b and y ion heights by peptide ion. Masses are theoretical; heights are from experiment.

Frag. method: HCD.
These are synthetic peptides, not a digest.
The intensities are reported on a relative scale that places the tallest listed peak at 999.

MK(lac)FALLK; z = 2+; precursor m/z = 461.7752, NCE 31
147.113 682 y1
260.197 447 y2
296.197 7 y5++
373.281 154 y3
396.255 110 y6++
444.318 251 y4
479.232 158 b3
550.269 223 b4
591.386 999 y5
663.353 97 b5
776.438 10 b6
791.503 583 y6

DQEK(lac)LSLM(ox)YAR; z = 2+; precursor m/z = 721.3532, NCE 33
175.119 191 y1
244.093 672 b2
246.156 110 y2
373.135 339 b3
409.219 210 y3
435.231 18 y7++
556.255 181 y4
573.251 203 b4
669.339 163 y5
686.336 36 b5
756.371 999 y6
869.455 789 y7
1069.571 285 y8
1198.614 298 y9

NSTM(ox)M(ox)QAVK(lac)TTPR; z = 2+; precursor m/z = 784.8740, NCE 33
175.119 145 y1
202.082 124 b2
272.172 483 y2
303.130 41 b3
373.219 362 y3
450.165 68 b4
474.267 533 y4
560.295 71 y9++
597.201 34 b5
633.813 112 y10++
674.383 999 y5
684.336 22 y11++
725.259 20 b6
773.452 768 y6
796.296 41 b7
844.489 919 y7
972.547 672 y8
1119.583 397 y9
1266.618 94 y10
1367.666 31 y11

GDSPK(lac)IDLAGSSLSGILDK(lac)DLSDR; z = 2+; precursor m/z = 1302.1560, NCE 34
175.119 999 y1
490.262 474 y4
557.257 239 b5
605.289 265 y5
805.405 750 y6
853.434 180 y16++
920.432 377 y7
1033.516 379 y8
1203.622 298 y10
1290.654 519 y11
1490.770 214 y13
1577.802 281 y14
1634.823 939 y15
1705.860 465 y16
1933.971 323 y18

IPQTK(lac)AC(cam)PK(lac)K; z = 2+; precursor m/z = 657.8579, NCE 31
147.113 999 y1
211.144 177 b2
338.178 122 y5++
339.203 140 b3
347.229 116 y2
356.205 164 b6++
444.282 599 y3
675.349 14 y5
711.404 46 b6

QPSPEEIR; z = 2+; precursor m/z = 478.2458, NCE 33
175.119 409 y1
226.119 43 b2
288.203 603 y2
313.151 7 b3
322.174 837 y5++
365.690 60 y6++
414.217 11 y7++
417.246 290 y3
546.288 403 y4
643.341 695 y5
730.373 999 y6
781.373 19 b7
827.426 68 y7

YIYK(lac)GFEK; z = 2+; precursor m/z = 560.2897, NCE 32
147.113 147 y1
276.155 57 y2
277.155 183 b2
340.684 4 y5++
349.181 3 b5++
422.216 98 y6++
422.716 27 b6++
423.224 70 y3
440.218 30 b3
478.758 21 y7++
480.245 341 y4
487.237 4 b7++
680.361 228 y5
843.425 999 y6
844.424 331 b6
956.509 92 y7

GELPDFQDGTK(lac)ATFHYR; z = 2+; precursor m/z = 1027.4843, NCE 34
175.119 296 y1
187.071 387 b2
300.155 128 b3
338.182 379 y2
397.208 18 b4
475.241 388 y3
576.793 15 y9++
622.310 269 y4
634.307 18 y10++
659.304 46 b6
698.336 30 y11++
723.357 442 y5
771.870 126 y12++
794.394 488 y6
829.384 34 y13++
877.910 336 y14++
902.389 18 b8
934.452 68 y15++
994.510 368 y7
1095.558 174 y8
1152.580 999 y9
1267.607 785 y10
1395.665 461 y11
1542.734 192 y12
1657.760 129 y13
1754.813 243 y14

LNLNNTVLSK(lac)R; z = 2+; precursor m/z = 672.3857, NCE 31
175.119 172 y1
228.134 999 b2
341.218 132 b3
375.235 92 y2
388.237 2 y6++
455.261 38 b4
462.267 414 y3
502.280 16 y8++
558.822 17 y9++
569.304 22 b5
575.351 588 y4
585.330 13 b10++
670.352 11 b6
674.420 388 y5
769.420 7 b7
775.467 333 y6
889.510 368 y7
1003.553 488 y8
1116.637 281 y9
1169.652 3 b10
1230.680 37 y10